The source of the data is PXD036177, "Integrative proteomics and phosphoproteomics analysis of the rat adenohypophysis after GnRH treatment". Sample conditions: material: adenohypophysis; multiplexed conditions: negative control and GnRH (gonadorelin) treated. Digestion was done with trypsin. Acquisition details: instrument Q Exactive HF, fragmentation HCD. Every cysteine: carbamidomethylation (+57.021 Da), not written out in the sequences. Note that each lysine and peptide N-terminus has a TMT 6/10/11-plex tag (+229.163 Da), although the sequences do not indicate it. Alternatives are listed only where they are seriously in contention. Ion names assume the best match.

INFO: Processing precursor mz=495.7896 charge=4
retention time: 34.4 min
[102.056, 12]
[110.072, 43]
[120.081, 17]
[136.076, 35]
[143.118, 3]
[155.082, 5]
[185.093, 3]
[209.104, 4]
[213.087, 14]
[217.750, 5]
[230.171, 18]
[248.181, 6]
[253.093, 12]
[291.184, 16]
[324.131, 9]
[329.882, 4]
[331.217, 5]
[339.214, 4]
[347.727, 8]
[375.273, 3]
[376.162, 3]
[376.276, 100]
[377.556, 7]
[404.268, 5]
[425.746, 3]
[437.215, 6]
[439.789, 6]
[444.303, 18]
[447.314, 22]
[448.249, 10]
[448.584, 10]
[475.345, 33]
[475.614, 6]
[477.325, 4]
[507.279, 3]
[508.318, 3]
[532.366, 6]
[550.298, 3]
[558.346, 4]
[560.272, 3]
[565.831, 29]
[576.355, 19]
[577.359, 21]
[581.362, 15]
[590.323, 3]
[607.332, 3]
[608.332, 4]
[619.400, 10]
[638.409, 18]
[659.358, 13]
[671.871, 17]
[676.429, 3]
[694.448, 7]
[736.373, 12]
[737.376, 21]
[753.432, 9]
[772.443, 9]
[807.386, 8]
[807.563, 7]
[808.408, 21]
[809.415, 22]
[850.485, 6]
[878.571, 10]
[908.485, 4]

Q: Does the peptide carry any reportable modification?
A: Negative.

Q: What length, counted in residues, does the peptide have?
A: 13 residues.

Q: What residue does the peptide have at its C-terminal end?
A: It is lysine (K).

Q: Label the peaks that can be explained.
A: y1 +K 376.276; y2 +V 475.345; y3 +Y 638.409; y4 +D 753.432; y5 +P 850.485; y5(2+) 425.746; b1 +T 331.217; b2 +I 444.303; b3 +H 581.362; b3(2+) 291.184; b4 +L 694.448; b4(2+) 347.727; b5(2+) +L 404.268; b6 +A 878.571; b6(2+) 439.789; b7(2+) +H 508.318; b7(3+) 339.214; b8(2+) +D 565.831; b8(3+) 377.556; b10(2+) +PD 671.871; b10(3+) 448.249; b4-H2O 676.429; int(DP-CO) 185.093; int(AH) 209.104; int(DP) 213.087; int(HD) 253.093; int(AHD) 324.131; int(LAHD) 437.215; H immonium 110.072; Y immonium 136.076; tag ion 230.171; b10(3+) iso1 448.584

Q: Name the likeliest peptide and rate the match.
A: {"TIHLLAHDPDYVK": "99%"}

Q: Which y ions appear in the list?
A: y1, y2, y3, y4 and y5.

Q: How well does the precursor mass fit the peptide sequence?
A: Expected m/z 495.7884; deviation +2.4 ppm.

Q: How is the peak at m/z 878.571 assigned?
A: The annotation at m/z 878.571 is b6, which stands for the first 6 residues (TIHLLA), charge 1+.

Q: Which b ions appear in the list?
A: b1, b2, b3, b4, b5, b6, b7, b8 and b10.